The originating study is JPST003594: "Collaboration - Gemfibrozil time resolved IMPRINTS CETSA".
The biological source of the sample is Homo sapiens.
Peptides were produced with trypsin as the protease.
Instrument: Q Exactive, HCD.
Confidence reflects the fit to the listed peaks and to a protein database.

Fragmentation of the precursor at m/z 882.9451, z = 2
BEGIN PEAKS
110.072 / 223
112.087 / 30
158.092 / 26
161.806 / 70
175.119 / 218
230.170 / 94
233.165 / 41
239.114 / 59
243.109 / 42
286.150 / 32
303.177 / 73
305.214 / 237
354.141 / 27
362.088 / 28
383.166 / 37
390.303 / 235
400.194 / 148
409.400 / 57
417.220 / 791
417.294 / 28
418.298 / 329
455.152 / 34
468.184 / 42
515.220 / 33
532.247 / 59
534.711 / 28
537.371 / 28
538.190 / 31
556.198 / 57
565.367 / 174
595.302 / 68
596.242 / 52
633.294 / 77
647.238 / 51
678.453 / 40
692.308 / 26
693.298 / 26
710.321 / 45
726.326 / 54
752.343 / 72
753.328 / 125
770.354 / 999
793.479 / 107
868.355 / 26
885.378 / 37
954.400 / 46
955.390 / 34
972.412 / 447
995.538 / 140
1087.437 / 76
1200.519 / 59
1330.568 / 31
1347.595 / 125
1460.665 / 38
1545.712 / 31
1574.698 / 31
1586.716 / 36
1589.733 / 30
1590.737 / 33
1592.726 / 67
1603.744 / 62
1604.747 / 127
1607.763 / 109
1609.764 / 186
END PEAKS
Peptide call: [TMTpro]-IFIDSDHTDNQR - almost certain
PTMs: a TMTpro tag on the N-terminus; Molecular formula: C69[13C]7H118N20[15N]2O26; Calculated monoisotopic mass: 1763.8763 Da; Explained intensity: 77%; Bonds covered: 11 of 11; From protein: Protein disulfide-isomerase (P4HB, P07237); Protein positions: 289-300; Observed mass: 1763.876 Da; Peptide ends: one end was not made by the enzyme
Annotation: 110.072 is Imm-H, 112.087 is Imm-R-NH3, 158.092 is y_1-NH3, 175.119 is y_1, 239.114 is internal-HT, 243.109 is internal-NQ, 286.150 is y_2-NH3, 303.177 is y_2, 305.214 is intact tag, 354.141 is internal-DHT, 390.303 is a_1, 400.194 is y_3-NH3, 417.220 is y_3, 418.298 is b_1, 455.152 is internal-DSDH, 468.184 is internal-HTDN, 515.220 is y_4-NH3, 532.247 is y_4, 537.371 is a_2, 565.367 is b_2, 633.294 is y_5, 678.453 is b_3, 752.343 is y_6-H2O, 753.328 is y_6-NH3, 770.354 is y_6, 793.479 is b_4, 868.355 is y_7-NH3, 885.378 is y_7, 954.400 is y_8-H2O, 955.390 is y_8-NH3, 972.412 is y_8, 995.538 is b_6, 1087.437 is y_9, 1200.519 is y_10, 1330.568 is y_11-NH3, 1347.595 is y_11